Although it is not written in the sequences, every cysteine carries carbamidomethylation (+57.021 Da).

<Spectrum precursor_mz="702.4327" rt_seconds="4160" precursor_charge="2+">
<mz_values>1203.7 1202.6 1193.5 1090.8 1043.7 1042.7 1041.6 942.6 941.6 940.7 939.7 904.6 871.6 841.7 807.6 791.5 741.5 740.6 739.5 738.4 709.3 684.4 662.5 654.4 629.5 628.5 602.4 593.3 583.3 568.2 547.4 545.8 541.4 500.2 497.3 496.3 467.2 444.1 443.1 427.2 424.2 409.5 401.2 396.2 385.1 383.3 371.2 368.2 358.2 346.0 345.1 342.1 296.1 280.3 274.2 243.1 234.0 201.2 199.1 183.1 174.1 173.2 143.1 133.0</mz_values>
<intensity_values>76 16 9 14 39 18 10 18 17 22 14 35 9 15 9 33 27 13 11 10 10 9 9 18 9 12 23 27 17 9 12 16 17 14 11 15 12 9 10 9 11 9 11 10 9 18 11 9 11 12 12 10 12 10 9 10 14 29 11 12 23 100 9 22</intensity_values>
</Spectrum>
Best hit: SLISVIHLITAAR[+10.0083]
Confidence in the match: near certain
Alternatives: -
PTMs: a heavy SILAC label on R13
Mass error: -1.9 ppm
Bond coverage: 7 of 12
Measured neutral mass: 1402.851 Da
Order not fixed by the main ion series: S1-L2, I9-R13
Annotated peaks:
* 541.4 = y5
* 654.4 = y6
* 791.5 = y7
* 396.2 = y7^2
* 904.6 = y8
* 1090.8 = y10
* 545.8 = y10^2
* 1203.7 = y11
* 602.4 = y11^2
* 201.2 = b2
* 401.2 = b4
* 500.2 = b5
* 183.1 = b2-H2O
* 296.1 = b3-H2O
* 383.3 = b4-H2O
* 173.2 = a2

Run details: The material is from Homo sapiens. Sample details: strain: HEK293 Flp-In T-REx; material: whole cell lysate; medium: SILAC DMEM high glucose with 10% dialyzed FBS; time: 72 h after siRNA transfection; silac mix: TRABD siRNA versus non-targeting siRNA. The digestion used trypsin. Peptides were fragmented with HCD and the spectra were recorded on Orbitrap Ascend. Low-resolution MS/MS; allow 0.5 m/z on fragment masses.